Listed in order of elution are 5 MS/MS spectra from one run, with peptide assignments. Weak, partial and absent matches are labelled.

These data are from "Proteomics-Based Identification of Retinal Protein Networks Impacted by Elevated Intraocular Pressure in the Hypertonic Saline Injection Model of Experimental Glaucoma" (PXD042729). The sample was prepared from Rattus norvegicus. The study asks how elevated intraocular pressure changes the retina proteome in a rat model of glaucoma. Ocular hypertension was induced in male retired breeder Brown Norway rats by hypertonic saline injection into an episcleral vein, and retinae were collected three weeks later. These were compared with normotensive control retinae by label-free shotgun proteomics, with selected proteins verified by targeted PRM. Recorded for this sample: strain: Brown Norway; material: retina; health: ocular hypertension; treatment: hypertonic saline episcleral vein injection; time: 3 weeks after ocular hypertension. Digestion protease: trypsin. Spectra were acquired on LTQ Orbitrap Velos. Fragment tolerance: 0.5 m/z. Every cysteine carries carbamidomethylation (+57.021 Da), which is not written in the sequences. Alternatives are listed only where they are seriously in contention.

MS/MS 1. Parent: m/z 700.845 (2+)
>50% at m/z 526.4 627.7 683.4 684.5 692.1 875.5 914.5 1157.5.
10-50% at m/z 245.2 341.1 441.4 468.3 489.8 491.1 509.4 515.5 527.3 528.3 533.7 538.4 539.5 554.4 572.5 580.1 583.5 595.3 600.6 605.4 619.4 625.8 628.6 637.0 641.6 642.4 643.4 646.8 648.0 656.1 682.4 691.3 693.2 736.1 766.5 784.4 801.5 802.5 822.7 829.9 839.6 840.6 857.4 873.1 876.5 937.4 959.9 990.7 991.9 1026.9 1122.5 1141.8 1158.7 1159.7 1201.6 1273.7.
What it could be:
- KAGTEICN(deam)GGPAPK - confident
Fragment ions: 526.4: y6, 527.3: y6 M+1, 572.5: a6, 637.0: y13^2, 692.1: parent-H2O^2, 784.4: y8-NH3, 801.5: y8, 857.4: b8-H2O, 875.5: b8, 876.5: b8 M+1, 914.5: y9, 1157.5: b12, 1158.7: b12 M+1, 1201.6: y12

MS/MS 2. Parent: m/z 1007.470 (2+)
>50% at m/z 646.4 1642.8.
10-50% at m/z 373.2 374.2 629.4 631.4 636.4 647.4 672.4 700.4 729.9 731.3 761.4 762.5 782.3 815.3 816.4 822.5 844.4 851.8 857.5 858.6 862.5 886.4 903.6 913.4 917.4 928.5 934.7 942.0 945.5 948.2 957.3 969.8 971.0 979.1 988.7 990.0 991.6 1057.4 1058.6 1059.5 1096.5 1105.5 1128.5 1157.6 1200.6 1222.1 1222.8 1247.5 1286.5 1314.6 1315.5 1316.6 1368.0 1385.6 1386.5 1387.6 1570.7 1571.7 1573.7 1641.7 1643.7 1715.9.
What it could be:
- LGKSN(deam)QVEAEAADAGQAPEAG - possible
- LGKSNQ(deam)VEAEAADAGQAPEAG - unlikely
Positional isomers that this scan does not fully resolve.
Fragment ions, assuming the first: 373.2: y4, 629.4: b6 or y7, 700.4: y8 or a7, 815.3: y9, 857.5: b8, 886.4: y10, 928.5: b9, 942.0: y20-H2O^2, 957.3: y11, 969.8: b20^2, 1057.4: b10, 1128.5: b11, 1157.6: y13, 1286.5: y14, 1314.6: b13, 1315.5: b13 M+1, 1385.6: y15, 1386.5: y15 M+1, 1570.7: b16, 1641.7: b17

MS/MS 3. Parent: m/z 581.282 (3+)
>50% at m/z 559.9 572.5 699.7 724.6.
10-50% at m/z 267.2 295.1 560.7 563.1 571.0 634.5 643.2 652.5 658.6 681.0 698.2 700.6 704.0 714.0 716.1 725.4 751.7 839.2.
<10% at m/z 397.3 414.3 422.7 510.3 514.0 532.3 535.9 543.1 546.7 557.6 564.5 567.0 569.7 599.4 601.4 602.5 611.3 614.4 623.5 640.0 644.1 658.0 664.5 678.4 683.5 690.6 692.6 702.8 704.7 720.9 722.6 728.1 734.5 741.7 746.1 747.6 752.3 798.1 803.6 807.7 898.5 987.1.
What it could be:
- FFSDCKIQN(deam)GAQGIR - likely
- FFSDCKIQNGAQ(deam)GIR - unlikely
Positional isomers that this scan does not fully resolve.
Fragment ions, assuming the first: 267.2: a2, 295.1: b2, 422.7: y8^2, 514.0: b8^2, 601.4: y6, 623.5: y11^2, 681.0: y12^2, 699.7: b12^2, 724.6: y13^2, 898.5: b7

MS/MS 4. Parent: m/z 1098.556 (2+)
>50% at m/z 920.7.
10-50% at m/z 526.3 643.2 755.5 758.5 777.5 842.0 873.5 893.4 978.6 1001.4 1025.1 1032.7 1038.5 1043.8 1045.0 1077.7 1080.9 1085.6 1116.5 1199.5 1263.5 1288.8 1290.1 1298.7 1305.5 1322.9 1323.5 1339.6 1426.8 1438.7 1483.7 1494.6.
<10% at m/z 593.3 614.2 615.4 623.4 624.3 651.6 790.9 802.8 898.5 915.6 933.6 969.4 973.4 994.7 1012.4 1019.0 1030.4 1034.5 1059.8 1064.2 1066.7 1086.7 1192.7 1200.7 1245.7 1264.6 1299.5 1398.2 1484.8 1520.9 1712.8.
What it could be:
- AAVN(deam)GLWGKVNPDDVGGEALGR - probable
Fragment ions: 758.5: y8, 873.5: y9, 898.5: b9, 920.7: y18^2, 1085.6: y11, 1086.7: y11 M+1, 1199.5: y12, 1200.7: y12 M+1, 1298.7: y13, 1426.8: y14, 1438.7: b14, 1483.7: y15, 1484.8: y15 M+1

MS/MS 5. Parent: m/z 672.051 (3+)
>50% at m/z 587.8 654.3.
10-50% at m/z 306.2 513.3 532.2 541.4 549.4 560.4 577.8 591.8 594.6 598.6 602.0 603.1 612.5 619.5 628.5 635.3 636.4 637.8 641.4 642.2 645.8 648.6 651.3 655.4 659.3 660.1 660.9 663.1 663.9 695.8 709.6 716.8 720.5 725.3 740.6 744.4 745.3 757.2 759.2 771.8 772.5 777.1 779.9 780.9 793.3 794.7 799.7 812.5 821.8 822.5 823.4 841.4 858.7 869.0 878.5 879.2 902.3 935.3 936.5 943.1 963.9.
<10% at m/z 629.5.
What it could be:
- AAGTTAPAVTPAADALYVLLK - unlikely
- AAARALSLTAEAFGAAIPRR as its M+1 isotope - unlikely
The fragments do not clearly separate these candidates.
Fragment ions, assuming the first: 587.8: y11^2, 598.6: b14^2, 635.3: y5, 637.8: y12^2, 641.4: b8, 771.8: y15^2 or b17^2, 841.4: b10, 936.5: y19^2